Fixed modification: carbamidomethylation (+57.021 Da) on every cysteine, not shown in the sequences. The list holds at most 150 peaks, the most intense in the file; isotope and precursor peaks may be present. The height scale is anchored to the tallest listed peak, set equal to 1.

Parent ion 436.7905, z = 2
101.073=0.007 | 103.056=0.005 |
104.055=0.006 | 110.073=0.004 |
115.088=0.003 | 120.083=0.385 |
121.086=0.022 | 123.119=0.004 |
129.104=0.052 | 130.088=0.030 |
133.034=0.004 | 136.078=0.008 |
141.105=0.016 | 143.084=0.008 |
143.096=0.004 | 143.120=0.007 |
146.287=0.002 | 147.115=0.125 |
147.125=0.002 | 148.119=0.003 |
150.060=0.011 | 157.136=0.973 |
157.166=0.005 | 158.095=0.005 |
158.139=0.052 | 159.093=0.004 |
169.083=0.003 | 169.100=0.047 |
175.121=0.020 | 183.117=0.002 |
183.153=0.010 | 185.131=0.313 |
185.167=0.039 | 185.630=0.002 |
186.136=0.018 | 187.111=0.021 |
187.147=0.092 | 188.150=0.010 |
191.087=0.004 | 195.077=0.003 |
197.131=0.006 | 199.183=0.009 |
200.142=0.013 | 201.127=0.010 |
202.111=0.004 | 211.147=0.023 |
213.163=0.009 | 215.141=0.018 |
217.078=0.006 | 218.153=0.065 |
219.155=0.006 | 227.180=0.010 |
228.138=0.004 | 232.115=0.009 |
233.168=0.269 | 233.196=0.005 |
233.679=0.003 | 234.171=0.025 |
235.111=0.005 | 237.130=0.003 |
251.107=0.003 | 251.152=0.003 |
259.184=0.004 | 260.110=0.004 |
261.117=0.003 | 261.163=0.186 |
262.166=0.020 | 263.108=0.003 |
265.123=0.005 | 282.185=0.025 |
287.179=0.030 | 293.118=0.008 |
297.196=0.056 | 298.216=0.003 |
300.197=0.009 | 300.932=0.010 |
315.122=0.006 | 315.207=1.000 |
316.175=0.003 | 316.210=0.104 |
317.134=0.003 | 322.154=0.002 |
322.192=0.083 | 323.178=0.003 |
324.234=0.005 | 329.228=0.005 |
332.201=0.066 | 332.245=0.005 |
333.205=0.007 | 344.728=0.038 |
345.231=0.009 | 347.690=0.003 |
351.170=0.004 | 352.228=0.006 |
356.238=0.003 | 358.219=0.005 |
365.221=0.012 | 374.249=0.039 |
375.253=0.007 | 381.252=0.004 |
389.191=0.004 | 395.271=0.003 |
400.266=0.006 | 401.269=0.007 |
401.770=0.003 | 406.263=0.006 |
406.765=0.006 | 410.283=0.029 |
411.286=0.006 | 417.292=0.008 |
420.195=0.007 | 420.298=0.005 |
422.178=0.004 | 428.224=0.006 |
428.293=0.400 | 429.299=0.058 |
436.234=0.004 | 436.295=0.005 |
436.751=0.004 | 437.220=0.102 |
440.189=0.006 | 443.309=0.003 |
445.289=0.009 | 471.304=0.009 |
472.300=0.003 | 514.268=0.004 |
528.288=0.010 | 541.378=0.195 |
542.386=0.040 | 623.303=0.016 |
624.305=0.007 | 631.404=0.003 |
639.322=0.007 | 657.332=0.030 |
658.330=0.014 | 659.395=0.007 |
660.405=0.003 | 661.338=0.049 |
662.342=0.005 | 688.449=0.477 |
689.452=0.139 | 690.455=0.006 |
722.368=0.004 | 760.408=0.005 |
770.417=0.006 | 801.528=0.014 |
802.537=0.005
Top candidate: ALFILPAK
Estimated confidence: firm
Other possibilities: none
PTMs: none
Formula: C44H73N9O9
Precursor mass error: +15.2 ppm
Backbone bonds with an ion: 7 of 7
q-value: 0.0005
Measured neutral mass: 871.566 Da
Peak labels:
y3	315.207
a2	157.136
y6	688.449
y4	428.293
immonium F	120.083
b2	185.131
internal LF-CO	233.168
y5	541.378
internal LF	261.163
y6 M+1	689.452
y1	147.115
y3 M+1	316.210
b3	332.201
y2	218.153
y4 M+1	429.299
y3-H2O	297.196
a2 M+1	158.139
y1-H2O	129.104
internal PA	169.100
y5 M+1	542.386
internal LFI	374.249
y6^2	344.728
y1-NH3	130.088
y4-H2O	410.283
internal LF-CO M+1	234.171
internal LPA	282.185
internal LP	211.147
immonium F M+1	121.086
internal LF M+1	262.166
b2 M+1	186.136
internal PA-CO	141.105
y7	801.528
y2-H2O	200.142
internal LP-CO	183.153
internal IL	227.180
y2-NH3	201.127
b4	445.289
internal FILP	471.304
y6^2 M+1	345.231
internal IL-CO	199.183
a4	417.292
internal LFI M+1	375.253
b3 M+1	333.205
y7^2	401.269
y4-H2O M+1	411.286
y6 M+2	690.455
y2 M+1	219.155
y7 M+1	802.537
internal ILP	324.234
internal ILPA	395.271
y1 M+1	148.119
y7^2 M+1	401.770

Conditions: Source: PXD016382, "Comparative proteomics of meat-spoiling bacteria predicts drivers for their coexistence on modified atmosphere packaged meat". Enzymatic digestion was performed using trypsin. These are HCD spectra acquired on Q Exactive HF-X.